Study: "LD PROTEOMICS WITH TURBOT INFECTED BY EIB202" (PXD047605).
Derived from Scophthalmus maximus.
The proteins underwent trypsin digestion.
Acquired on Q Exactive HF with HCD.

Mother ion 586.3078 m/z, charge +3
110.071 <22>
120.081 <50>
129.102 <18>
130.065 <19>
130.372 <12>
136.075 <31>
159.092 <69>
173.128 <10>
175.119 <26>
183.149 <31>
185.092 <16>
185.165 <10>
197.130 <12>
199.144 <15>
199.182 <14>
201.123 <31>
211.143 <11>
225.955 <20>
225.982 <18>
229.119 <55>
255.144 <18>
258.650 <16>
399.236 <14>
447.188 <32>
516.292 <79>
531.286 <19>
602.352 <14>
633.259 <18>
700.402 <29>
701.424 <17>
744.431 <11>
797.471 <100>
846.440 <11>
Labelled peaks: 175.12 is y1 | 516.29 is y4 | 258.65 is y4^2 | 797.47 is y7 | 399.24 is y7^2 | 229.12 is b2 | 255.14 is y2-NH3 | 201.12 is a2 | 183.15 is int(PI-CO) | 185.09 is int(PS) | 197.13 is int(VP) | 211.14 is int(PI) | 447.19 is int(PSFD) | 120.08 is F immonium | 159.09 is W immonium
Top hit: LDVPSFDWPIAPFPR (prob. 90%)
Calculated monoisotopic mass: 1755.8984 Da
Explained intensity: 65%
Bonds covered: 4 of 14
Order not fixed by the main ion series: L1-D2, V3-W8, P9-A11, P12-P14